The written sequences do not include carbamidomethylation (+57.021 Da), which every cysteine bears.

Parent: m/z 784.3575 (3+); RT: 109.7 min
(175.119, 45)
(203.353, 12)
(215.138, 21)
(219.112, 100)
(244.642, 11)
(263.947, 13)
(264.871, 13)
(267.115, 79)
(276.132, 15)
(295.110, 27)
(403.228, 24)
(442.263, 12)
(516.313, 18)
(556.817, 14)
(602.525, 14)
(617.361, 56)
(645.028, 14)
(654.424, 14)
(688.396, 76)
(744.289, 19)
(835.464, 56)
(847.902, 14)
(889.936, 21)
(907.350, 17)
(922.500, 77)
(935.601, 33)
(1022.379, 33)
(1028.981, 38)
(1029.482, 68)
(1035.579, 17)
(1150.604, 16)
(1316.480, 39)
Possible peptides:
#1 YMYDNRENDDISFATLVER	99%
PTMs: none
Theoretical neutral mass: 2350.0536 Da
Explained intensity: 76%
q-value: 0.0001
Protein match: glutamine--fructose-6-phosphate transaminase (isomerizing) (GFPT1, A0A671UHW3)
Location: 158-176
Neutral mass: 2350.051 Da
Explained peaks: y1 = 175.119, y3 = 403.228, y4 = 516.313, y5 = 617.361, y6 = 688.396, y7 = 835.464, y8 = 922.500, y9 = 1035.579, y10 = 1150.604, y15++ = 889.936, y17++ = 1028.981, b2 = 295.110, b10 = 1316.480, a2 = 267.115, internal-TL = 215.138, internal-FA = 219.112, y17++ iso1 = 1029.482

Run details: The sample analysed here came from Sparus aurata. Sample details: material: liver; trial: overcrowding; time: 54 days. Digestion: trypsin. Acquisition was done on Q Exactive.